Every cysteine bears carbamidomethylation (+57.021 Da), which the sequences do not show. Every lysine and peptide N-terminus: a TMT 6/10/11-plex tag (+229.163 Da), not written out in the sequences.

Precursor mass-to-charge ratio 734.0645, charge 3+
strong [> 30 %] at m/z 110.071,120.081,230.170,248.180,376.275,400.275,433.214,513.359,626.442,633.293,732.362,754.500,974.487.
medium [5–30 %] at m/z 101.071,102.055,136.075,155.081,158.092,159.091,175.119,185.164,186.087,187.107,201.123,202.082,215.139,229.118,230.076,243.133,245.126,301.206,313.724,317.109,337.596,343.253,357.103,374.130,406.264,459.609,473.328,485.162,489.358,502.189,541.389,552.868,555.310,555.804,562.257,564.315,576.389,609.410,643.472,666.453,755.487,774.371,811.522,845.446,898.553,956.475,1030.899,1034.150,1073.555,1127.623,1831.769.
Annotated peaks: 175.119 y1 +R; 433.214 y4 +GNS; 562.257 y5 +E; 633.293 y6 +A; 732.362 y7 +V; 845.446 y8 +L; 974.487 y9 +E; 1073.555 y10 +V; 301.206 b1 +A; 400.275 b2 +V; 513.359 b3 +L; 626.442 b4 +L; 754.500 b5 +Q; 811.522 b6 +G; 898.553 b7 +S; 1127.623 b9 +ND; 158.092 y1-17; 245.126 y2-17; 956.475 y9-18; 186.087 internal QG; 201.123 internal VE-28; 202.082 internal SN; 215.139 internal EL-28; 229.118 internal VE; 230.076 internal ND; 243.133 internal EL; 317.109 internal SND; 374.130 internal GSND; 101.071 Q immonium; 102.055 E immonium; 230.170 tag ion
Shortlist:
* AVLLQGSNDVELVAEGNSR, probability 99%
Molecular formula: C90[13C]4H159N26[15N]O33
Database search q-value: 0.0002
Taxon: Mus musculus
Residues the ladder does not order: N8-D9, G16-S18

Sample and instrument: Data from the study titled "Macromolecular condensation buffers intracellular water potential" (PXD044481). The sample originates from Mus musculus. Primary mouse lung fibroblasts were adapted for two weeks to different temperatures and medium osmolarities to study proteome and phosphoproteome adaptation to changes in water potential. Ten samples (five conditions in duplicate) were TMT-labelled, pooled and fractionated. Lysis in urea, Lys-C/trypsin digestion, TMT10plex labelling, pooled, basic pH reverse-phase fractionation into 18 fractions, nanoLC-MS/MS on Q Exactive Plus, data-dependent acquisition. The digest was prepared with trypsin. Fragmentation type: HCD.